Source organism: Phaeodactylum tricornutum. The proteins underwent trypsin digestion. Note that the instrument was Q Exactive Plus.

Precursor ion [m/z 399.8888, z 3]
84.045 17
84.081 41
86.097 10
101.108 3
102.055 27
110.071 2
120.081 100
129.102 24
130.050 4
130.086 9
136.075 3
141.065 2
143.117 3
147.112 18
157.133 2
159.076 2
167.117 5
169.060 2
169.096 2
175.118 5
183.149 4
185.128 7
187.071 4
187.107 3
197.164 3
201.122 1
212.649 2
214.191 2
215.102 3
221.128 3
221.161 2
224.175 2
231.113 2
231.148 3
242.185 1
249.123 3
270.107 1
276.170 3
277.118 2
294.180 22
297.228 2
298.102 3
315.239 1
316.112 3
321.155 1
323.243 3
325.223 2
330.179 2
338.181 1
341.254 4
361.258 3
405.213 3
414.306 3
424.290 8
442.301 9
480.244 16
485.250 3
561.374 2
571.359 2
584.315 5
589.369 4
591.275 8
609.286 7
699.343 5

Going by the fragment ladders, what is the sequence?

Neutral precursor mass: 1196.645 Da, from m/z 399.8888 at charge 3+.

With water plus a proton (19.018) as the starting point, the y ladder from the C-terminus reads:
y1 147.112: +128.094 = K
y2 294.180: +147.068 = F
y ion 480.244: +186.064 = maybe W, or A + D, or E + G; order not shown
y ion 609.286: +129.042 = E
Whole peptide (MH+) minus the last y ion: 588.37 = an unresolved gap

In the b series, reading runs from the N-terminus and begins at a proton (1.007):
b2 242.185: +241.178 = maybe K + L/I; order not shown
b3 341.254: +99.069 = V
b4 442.301: +101.047 = T
b5 589.369: +147.068 = F

Putting the steps together: [241.178]VTFE[186.064]FK. This is not a full sequence.

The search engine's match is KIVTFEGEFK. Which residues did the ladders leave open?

The gap of 241.178 is KI, calculated 241.179.
The gap of 186.064 is GE, calculated 186.064.
Total: 1196.644 Da calculated, 1196.645 Da from the precursor.

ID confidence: very strong, 99%
Peaks accounted for: 147.112 (y1); 294.180 (y2); 480.244 (y4); 609.286 (y5); 242.185 (b2); 341.254 (b3); 442.301 (b4); 589.369 (b5); 129.102 (y1-H2O); 130.086 (y1-NH3); 276.170 (y2-H2O); 405.213 (y3-H2O); 591.275 (y5-H2O); 224.175 (b2-H2O); 323.243 (b3-H2O); 424.290 (b4-H2O); 212.649 (b4-H2O(2+)); 571.359 (b5-H2O); 101.108 (a1); 214.191 (a2); 414.306 (a4); 561.374 (a5); 159.076 (EG-CO internal); 169.060 (EG-H2O internal); 187.071 (EG internal); 201.122 (VT internal); 221.128 (TF-CO internal); 231.113 (TF-H2O internal); 249.123 (TF internal); 277.118 (FE internal); 298.102 (EGE-H2O internal); 316.112 (EGE internal); 84.045 (imm. E-H2O); 84.081 (imm. K-NH3); 86.097 (imm. L/I); 102.055 (imm. E); 120.081 (imm. F)